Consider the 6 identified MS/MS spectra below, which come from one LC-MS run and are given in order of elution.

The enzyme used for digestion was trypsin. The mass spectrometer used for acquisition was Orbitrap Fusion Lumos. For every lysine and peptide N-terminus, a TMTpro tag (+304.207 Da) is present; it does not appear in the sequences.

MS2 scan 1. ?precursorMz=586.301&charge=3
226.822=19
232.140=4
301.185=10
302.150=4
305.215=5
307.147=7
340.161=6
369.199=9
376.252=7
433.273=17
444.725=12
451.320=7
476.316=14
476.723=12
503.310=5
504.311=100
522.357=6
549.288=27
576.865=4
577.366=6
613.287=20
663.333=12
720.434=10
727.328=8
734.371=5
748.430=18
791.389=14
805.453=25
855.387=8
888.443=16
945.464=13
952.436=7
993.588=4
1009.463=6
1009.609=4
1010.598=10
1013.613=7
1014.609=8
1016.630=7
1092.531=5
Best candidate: AGAPFGPGANPM[Oxidation]HGR
Confidence: 0.99
Calculated mass: 1755.8800 Da
Assigned peaks:
226.822=19 (n/a)
232.140=4 (y2)
301.185=10 (n/a)
302.150=4 (internal PFG)
305.215=5 (intact tag)
307.147=7 (y5++)
340.161=6 (internal PGAN)
369.199=9 (y3)
376.252=7 (b1)
433.273=17 (b2)
444.725=12 (y9-CH4SO++)
451.320=7 (n/a)
476.316=14 (a3)
476.723=12 (y9++)
503.310=5 (n/a)
504.311=100 (b3)
522.357=6 (n/a)
549.288=27 (y5-CH4SO)
576.865=4 (n/a)
577.366=6 (n/a)
613.287=20 (y5)
663.333=12 (y6-CH4SO)
720.434=10 (a5)
727.328=8 (y6)
734.371=5 (y7-CH4SO)
748.430=18 (b5)
791.389=14 (y8-CH4SO)
805.453=25 (b6)
855.387=8 (y8)
888.443=16 (y9-CH4SO)
945.464=13 (y10-CH4SO)
952.436=7 (y9)
993.588=4 (n/a)
1009.463=6 (y10)
1009.609=4 (n/a)
1010.598=10 (n/a)
1013.613=7 (n/a)
1014.609=8 (n/a)
1016.630=7 (n/a)
1092.531=5 (y11-CH4SO)

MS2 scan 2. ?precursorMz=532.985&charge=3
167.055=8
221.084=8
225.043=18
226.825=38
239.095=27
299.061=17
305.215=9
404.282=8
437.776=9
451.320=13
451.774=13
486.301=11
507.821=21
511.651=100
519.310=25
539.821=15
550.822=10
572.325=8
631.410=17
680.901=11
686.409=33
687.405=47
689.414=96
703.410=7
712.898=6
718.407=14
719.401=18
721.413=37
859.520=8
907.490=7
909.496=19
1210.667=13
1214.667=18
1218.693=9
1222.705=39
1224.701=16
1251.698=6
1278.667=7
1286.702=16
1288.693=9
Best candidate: VDLNRPM[Oxidation]K
Confidence: 0.90
Calculated mass: 1595.9314 Da
Assigned peaks:
167.055=8 (n/a)
221.084=8 (n/a)
225.043=18 (n/a)
226.825=38 (n/a)
239.095=27 (n/a)
299.061=17 (n/a)
305.215=9 (intact tag)
404.282=8 (b1)
437.776=9 (n/a)
451.320=13 (y1)
451.774=13 (b5++)
486.301=11 (n/a)
507.821=21 (y6-CH4SO++)
511.651=100 (parent-CH4SO+++)
519.310=25 (b2)
539.821=15 (y6++)
550.822=10 (n/a)
572.325=8 (n/a)
631.410=17 (y3-CH4SO)
680.901=11 (n/a)
686.409=33 (n/a)
687.405=47 (n/a)
689.414=96 (n/a)
703.410=7 (n/a)
712.898=6 (n/a)
718.407=14 (n/a)
719.401=18 (n/a)
721.413=37 (n/a)
859.520=8 (n/a)
907.490=7 (n/a)
909.496=19 (n/a)
1210.667=13 (n/a)
1214.667=18 (n/a)
1218.693=9 (n/a)
1222.705=39 (n/a)
1224.701=16 (n/a)
1251.698=6 (n/a)
1278.667=7 (n/a)
1286.702=16 (n/a)
1288.693=9 (n/a)

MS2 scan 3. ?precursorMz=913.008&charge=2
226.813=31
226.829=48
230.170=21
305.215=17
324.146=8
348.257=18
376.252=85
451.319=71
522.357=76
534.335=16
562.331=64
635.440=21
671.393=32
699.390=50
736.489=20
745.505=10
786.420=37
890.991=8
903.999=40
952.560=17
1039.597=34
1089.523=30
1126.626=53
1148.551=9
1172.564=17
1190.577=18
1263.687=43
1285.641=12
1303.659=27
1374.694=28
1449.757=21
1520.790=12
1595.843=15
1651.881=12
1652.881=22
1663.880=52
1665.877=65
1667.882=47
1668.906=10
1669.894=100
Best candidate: AWHSSSETIAK
Confidence: 0.99
Calculated mass: 1824.0027 Da
Assigned peaks:
226.813=31 (n/a)
226.829=48 (n/a)
230.170=21 (n/a)
305.215=17 (intact tag)
324.146=8 (internal WH)
348.257=18 (a1)
376.252=85 (b1)
451.319=71 (y1)
522.357=76 (y2)
534.335=16 (a2)
562.331=64 (b2)
635.440=21 (y3)
671.393=32 (a3)
699.390=50 (b3)
736.489=20 (y4)
745.505=10 (n/a)
786.420=37 (b4)
890.991=8 (n/a)
903.999=40 (parent-H2O++)
952.560=17 (y6)
1039.597=34 (y7)
1089.523=30 (b7)
1126.626=53 (y8)
1148.551=9 (n/a)
1172.564=17 (b8-H2O)
1190.577=18 (b8)
1263.687=43 (y9)
1285.641=12 (b9-H2O)
1303.659=27 (b9)
1374.694=28 (b10)
1449.757=21 (y10)
1520.790=12 (n/a)
1595.843=15 (n/a)
1651.881=12 (n/a)
1652.881=22 (n/a)
1663.880=52 (n/a)
1665.877=65 (n/a)
1667.882=47 (n/a)
1668.906=10 (n/a)
1669.894=100 (n/a)

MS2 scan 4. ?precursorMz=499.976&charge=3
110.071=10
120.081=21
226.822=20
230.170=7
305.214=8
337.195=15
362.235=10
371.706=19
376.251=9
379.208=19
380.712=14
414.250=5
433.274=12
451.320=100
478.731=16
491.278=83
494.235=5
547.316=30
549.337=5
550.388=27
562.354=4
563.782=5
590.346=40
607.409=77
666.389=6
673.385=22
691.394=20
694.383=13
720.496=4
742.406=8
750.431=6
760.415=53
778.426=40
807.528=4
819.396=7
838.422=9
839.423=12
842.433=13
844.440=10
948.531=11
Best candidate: ADVTSLGVK
Confidence: 0.99
Calculated mass: 1496.9059 Da
Assigned peaks:
110.071=10 (n/a)
120.081=21 (n/a)
226.822=20 (n/a)
230.170=7 (n/a)
305.214=8 (intact tag)
337.195=15 (n/a)
362.235=10 (n/a)
371.706=19 (n/a)
376.251=9 (b1)
379.208=19 (n/a)
380.712=14 (n/a)
414.250=5 (n/a)
433.274=12 (n/a)
451.320=100 (y1)
478.731=16 (n/a)
491.278=83 (b2)
494.235=5 (n/a)
547.316=30 (n/a)
549.337=5 (n/a)
550.388=27 (y2)
562.354=4 (a3)
563.782=5 (n/a)
590.346=40 (b3)
607.409=77 (y3)
666.389=6 (n/a)
673.385=22 (b4-H2O)
691.394=20 (b4)
694.383=13 (n/a)
720.496=4 (y4)
742.406=8 (n/a)
750.431=6 (a5)
760.415=53 (b5-H2O)
778.426=40 (b5)
807.528=4 (y5)
819.396=7 (n/a)
838.422=9 (n/a)
839.423=12 (n/a)
842.433=13 (n/a)
844.440=10 (n/a)
948.531=11 (b7)

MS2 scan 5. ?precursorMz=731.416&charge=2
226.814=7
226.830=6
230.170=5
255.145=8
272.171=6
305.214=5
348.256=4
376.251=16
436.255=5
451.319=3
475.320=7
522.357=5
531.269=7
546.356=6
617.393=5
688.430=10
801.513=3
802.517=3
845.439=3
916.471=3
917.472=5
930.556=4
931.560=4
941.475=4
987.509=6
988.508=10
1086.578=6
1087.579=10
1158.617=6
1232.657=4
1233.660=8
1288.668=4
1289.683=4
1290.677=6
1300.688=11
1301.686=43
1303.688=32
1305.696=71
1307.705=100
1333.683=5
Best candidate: AVAAALEQMPR at M+1
Confidence: 0.90
Calculated mass: 1459.8142 Da
Assigned peaks:
226.814=7 (n/a)
226.830=6 (n/a)
230.170=5 (n/a)
255.145=8 (y2-NH3)
272.171=6 (y2)
305.214=5 (intact tag)
348.256=4 (a1)
376.251=16 (b1)
436.255=5 (n/a)
451.319=3 (n/a)
475.320=7 (b2)
522.357=5 (n/a)
531.269=7 (y4)
546.356=6 (b3)
617.393=5 (b4)
688.430=10 (b5)
801.513=3 (b6)
802.517=3 (b6 iso1)
845.439=3 (n/a)
916.471=3 (n/a)
917.472=5 (n/a)
930.556=4 (b7)
931.560=4 (b7 iso1)
941.475=4 (n/a)
987.509=6 (n/a)
988.508=10 (n/a)
1086.578=6 (n/a)
1087.579=10 (n/a)
1158.617=6 (n/a)
1232.657=4 (n/a)
1233.660=8 (n/a)
1288.668=4 (n/a)
1289.683=4 (n/a)
1290.677=6 (n/a)
1300.688=11 (n/a)
1301.686=43 (n/a)
1303.688=32 (n/a)
1305.696=71 (n/a)
1307.705=100 (n/a)
1333.683=5 (n/a)

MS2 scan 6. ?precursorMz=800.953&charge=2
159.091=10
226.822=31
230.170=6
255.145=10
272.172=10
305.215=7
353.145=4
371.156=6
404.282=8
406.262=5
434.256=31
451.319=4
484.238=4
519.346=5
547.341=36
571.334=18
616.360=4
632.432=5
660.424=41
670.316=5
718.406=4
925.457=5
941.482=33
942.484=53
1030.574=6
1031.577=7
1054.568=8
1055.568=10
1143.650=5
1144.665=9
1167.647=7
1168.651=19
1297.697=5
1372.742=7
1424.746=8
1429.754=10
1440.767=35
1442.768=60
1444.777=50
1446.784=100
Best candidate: ELIPGSELWPR
Confidence: 0.99
Calculated mass: 1599.8945 Da
Assigned peaks:
159.091=10 (imm(W))
226.822=31 (n/a)
230.170=6 (n/a)
255.145=10 (y2-NH3)
272.172=10 (y2)
305.215=7 (intact tag)
353.145=4 (n/a)
371.156=6 (internal PGSE)
404.282=8 (n/a)
406.262=5 (a1)
434.256=31 (b1)
451.319=4 (n/a)
484.238=4 (internal PGSEL)
519.346=5 (a2)
547.341=36 (b2)
571.334=18 (y4)
616.360=4 (n/a)
632.432=5 (a3)
660.424=41 (b3)
670.316=5 (internal PGSELW)
718.406=4 (n/a)
925.457=5 (n/a)
941.482=33 (y8)
942.484=53 (n/a)
1030.574=6 (b7)
1031.577=7 (b7 iso1)
1054.568=8 (y9)
1055.568=10 (n/a)
1143.650=5 (b8)
1144.665=9 (n/a)
1167.647=7 (y10)
1168.651=19 (n/a)
1297.697=5 (n/a)
1372.742=7 (n/a)
1424.746=8 (n/a)
1429.754=10 (n/a)
1440.767=35 (n/a)
1442.768=60 (n/a)
1444.777=50 (n/a)
1446.784=100 (n/a)